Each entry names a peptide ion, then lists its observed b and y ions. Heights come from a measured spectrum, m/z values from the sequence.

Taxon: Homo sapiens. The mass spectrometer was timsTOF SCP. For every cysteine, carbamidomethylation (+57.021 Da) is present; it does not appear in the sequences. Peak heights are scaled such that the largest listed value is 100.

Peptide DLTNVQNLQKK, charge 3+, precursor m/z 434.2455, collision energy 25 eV
```
403.266 | 73 "y3",
429.264 | 100 "y7 2+",
486.285 | 46 "y8 2+",
516.350 | 38 "y4",
536.809 | 59 "y9 2+",
543.277 | 53 "b5",
630.393 | 47 "y5",
758.452 | 33 "y6",
857.520 | 51 "y7",
971.563 | 38 "y8"
```

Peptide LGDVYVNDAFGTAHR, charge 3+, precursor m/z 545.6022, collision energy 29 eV
```
242.635 | 23 "y4 2+",
271.146 | 24 "y5 2+",
286.140 | 80 "b3",
312.178 | 37 "y2",
344.680 | 17 "y6 2+",
380.198 | 30 "y7 2+",
383.215 | 35 "y3",
385.208 | 24 "b4",
437.712 | 24 "y8 2+",
484.263 | 27 "y4",
494.733 | 63 "y9 2+",
541.284 | 71 "y5",
544.268 | 64 "y10 2+",
548.271 | 28 "b5",
625.799 | 100 "y11 2+",
647.340 | 16 "b6",
675.333 | 6 "y12 2+",
688.353 | 89 "y6",
732.847 | 39 "y13 2+",
759.390 | 72 "y7",
761.358 | 39 "y14 2+",
761.383 | 14 "b7",
874.417 | 63 "y8",
876.410 | 39 "b8",
947.447 | 20 "b9",
988.460 | 88 "y9",
1087.528 | 50 "y10",
1151.537 | 4 "b11",
1250.591 | 8 "y11",
1252.584 | 10 "b12"
```

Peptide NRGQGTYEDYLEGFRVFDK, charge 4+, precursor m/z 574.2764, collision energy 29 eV
```
262.140 | 79 "y2",
328.173 | 40 "b3",
389.186 | 92 "b7 2+",
409.208 | 40 "y3",
434.737 | 100 "y7 2+",
456.231 | 24 "b4",
499.259 | 93 "y8 2+",
511.220 | 29 "b9 2+",
513.253 | 47 "b5",
555.801 | 78 "y9 2+",
614.300 | 45 "b6",
637.332 | 69 "y10 2+",
664.378 | 50 "y5",
694.846 | 6 "y11 2+",
759.367 | 61 "y12 2+",
777.364 | 81 "b7",
840.899 | 60 "y13 2+",
868.468 | 60 "y7",
891.423 | 48 "y14 2+",
997.510 | 37 "y8",
1021.433 | 45 "b9"
```

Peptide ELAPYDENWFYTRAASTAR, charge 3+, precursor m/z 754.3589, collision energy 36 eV
```
243.134 | 26 "b2",
314.171 | 100 "b3",
347.204 | 50 "y3",
498.765 | 37 "y9 2+",
572.299 | 51 "y10 2+",
786.881 | 65 "y13 2+",
818.357 | 37 "b7",
844.395 | 55 "y14 2+",
914.420 | 72 "b15 2+",
925.926 | 46 "y15 2+",
974.453 | 80 "y16 2+",
1009.971 | 55 "y17 2+"
```

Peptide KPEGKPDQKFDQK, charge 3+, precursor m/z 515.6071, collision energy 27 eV
```
226.155 | 76 "b2",
504.777 | 79 "b9 2+",
537.267 | 68 "y4",
540.314 | 70 "b5",
578.311 | 62 "b10 2+",
595.812 | 65 "y10 2+",
635.825 | 79 "b11 2+",
665.362 | 93 "y5",
708.859 | 100 "y12 2+",
752.394 | 52 "b7",
793.420 | 32 "y6",
880.452 | 29 "b8",
1005.500 | 48 "y8"
```

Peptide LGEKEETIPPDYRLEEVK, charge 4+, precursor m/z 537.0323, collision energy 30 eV
```
468.761 | 72 "y7 2+",
504.266 | 35 "y4",
557.293 | 43 "b5",
574.801 | 71 "y9 2+",
623.327 | 100 "y10 2+",
686.336 | 68 "b6",
773.452 | 40 "y6",
787.383 | 36 "b7",
936.515 | 55 "y7",
1148.595 | 64 "y9"
```